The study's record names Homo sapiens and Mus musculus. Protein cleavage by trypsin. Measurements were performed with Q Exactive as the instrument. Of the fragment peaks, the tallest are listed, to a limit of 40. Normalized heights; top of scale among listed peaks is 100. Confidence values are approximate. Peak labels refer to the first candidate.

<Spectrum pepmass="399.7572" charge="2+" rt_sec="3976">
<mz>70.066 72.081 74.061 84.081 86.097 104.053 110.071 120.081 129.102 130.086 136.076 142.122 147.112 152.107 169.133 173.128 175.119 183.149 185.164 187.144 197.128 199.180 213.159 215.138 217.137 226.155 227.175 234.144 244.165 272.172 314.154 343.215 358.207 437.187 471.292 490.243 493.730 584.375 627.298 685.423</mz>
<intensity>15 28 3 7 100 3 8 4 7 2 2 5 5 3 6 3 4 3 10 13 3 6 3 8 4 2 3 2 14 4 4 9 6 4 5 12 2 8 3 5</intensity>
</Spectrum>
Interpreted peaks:
  147.112 y1+ +K
  244.165 y2+ +P
  358.207 y3+ +N
  471.292 y4+ +L
  584.375 y5+ +L
  685.423 y6+ +T
  343.215 y6++
  215.138 b2+ +LT
  129.102 y1-H2O+
  130.086 y1-NH3+
  226.155 y2-H2O+
  197.128 b2-H2O+
  187.144 a2+
  199.180 internal-LL-CO
  227.175 internal-LL
  70.066 P immonium
  74.061 T immonium
  84.081 K-NH3 immonium
  86.097 L/I immonium
Possible sequences:
1) LTLLNPK, secure
Modified residues: none | Calculated mass: 797.5011 Da | Error: -1.6 ppm | Bond coverage: 6 of 6 | Neutral mass: 797.500 Da | Residues whose order the peaks leave open: none